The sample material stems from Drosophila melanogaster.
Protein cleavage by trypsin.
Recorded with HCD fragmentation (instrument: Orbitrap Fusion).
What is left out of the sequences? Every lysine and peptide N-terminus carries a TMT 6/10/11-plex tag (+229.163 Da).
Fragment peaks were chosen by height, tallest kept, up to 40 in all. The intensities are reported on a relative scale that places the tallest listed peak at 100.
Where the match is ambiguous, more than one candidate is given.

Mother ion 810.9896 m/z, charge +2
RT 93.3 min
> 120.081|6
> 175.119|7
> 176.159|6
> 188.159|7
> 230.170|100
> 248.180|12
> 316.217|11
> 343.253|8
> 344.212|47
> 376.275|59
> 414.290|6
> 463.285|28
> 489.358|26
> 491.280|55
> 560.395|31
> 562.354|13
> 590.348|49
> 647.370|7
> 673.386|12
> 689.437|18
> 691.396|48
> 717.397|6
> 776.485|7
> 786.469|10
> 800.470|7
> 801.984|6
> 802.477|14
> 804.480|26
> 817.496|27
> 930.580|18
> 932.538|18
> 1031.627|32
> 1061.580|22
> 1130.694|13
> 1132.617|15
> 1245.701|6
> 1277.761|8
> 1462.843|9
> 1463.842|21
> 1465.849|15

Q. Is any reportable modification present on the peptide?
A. Negative.

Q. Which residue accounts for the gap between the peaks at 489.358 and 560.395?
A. The residue mass of alanine (A) is 71.037, which matches the gap of 71.037.

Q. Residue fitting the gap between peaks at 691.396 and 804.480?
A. Gap: 113.084 | Match: leucine or isoleucine (L/I) | Residue mass: 113.084

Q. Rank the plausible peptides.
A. NFVTIQEALK
Assignment confidence: confident
Not ruled out: none

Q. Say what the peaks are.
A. 120.081: immonium F, 230.170: whole tag, 316.217: a1, 344.212: b1, 376.275: y1, 463.285: a2, 489.358: y2, 491.280: b2, 560.395: y3, 562.354: a3, 590.348: b3, 673.386: b4-18, 689.437: y4, 691.396: b4, 776.485: a5, 786.469: b5-18, 800.470: y5-17, 801.984: precursor-18^2, 802.477: precursor-17^2, 804.480: b5, 817.496: y5, 930.580: y6, 932.538: b6, 1031.627: y7, 1061.580: b7, 1130.694: y8, 1132.617: b8, 1245.701: b9, 1277.761: y9

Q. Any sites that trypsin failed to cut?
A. Zero missed sites.

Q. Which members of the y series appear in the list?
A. y1, y2, y3, y4, y5, y6, y7, y8 and y9.